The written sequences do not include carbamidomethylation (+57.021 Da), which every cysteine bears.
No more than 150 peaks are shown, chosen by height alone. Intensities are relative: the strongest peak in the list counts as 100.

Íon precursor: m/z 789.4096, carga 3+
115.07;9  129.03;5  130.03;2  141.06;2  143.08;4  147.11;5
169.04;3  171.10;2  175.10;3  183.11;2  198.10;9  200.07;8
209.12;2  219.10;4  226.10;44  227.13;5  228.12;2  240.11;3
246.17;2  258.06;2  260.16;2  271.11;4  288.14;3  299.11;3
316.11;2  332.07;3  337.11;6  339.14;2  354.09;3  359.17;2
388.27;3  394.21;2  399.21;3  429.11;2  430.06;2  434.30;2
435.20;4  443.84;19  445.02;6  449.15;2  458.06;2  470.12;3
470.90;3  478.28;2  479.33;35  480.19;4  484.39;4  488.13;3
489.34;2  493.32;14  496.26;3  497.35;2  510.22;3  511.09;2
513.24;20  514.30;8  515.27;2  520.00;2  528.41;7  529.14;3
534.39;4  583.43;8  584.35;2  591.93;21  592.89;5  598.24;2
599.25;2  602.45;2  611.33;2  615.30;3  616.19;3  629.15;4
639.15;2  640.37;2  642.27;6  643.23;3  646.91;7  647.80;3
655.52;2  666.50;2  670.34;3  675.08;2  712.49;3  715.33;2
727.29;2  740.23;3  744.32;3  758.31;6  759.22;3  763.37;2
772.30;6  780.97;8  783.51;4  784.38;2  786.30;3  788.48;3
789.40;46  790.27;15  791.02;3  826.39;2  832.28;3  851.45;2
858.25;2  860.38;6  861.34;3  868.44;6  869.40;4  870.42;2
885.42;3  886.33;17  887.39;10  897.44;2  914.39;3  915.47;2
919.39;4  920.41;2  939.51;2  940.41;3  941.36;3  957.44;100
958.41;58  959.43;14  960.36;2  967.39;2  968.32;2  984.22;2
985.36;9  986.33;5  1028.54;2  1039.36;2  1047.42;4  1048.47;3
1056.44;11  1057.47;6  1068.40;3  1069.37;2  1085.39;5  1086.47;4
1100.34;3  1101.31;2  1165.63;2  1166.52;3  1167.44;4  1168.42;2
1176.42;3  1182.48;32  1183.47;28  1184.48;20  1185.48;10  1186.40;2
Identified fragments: 115.07 a2, 143.08 b2, 175.10 y1, 288.14 y2, 443.84 b8^2+, 479.33 y8^2+, 493.32 b9^2+, 510.22 b5-H2O, 513.24 y4, 514.30 y4 M+1, 591.93 y10^2+, 629.15 b6, 642.27 y5, 643.23 y5 M+1, 758.31 b7, 759.22 b7 M+1, 860.38 y7, 861.34 y7 M+1, 886.33 b8, 887.39 b8 M+1, 957.44 y8, 958.41 y8 M+1, 985.36 b9, 986.33 b9 M+1, 1056.44 b10, 1057.47 b10 M+1, 1085.39 y9, 1086.47 y9 M+1, 1182.48 y10, 1183.47 y10 M+1
Putative peptide: AAQKETEQVAQPQPAFEPQLR
Conf.: 99%
Other candidates: none
Modified residues: none; Calculated monoisotopic mass: 2365.2026 Da; Error: +1.8 ppm; Neutral mass: 2365.207 Da; Residues the ladder does not order: Q3-T6, A15-F16, P18-Q19

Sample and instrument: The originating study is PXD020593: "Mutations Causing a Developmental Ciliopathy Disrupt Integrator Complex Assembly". Organisms in this study: Drosophila melanogaster and Homo sapiens. Protease for the digest: trypsin. Measurements were performed with Orbitrap Fusion as the instrument. Fragment masses are of low resolution, good to about 0.5 m/z.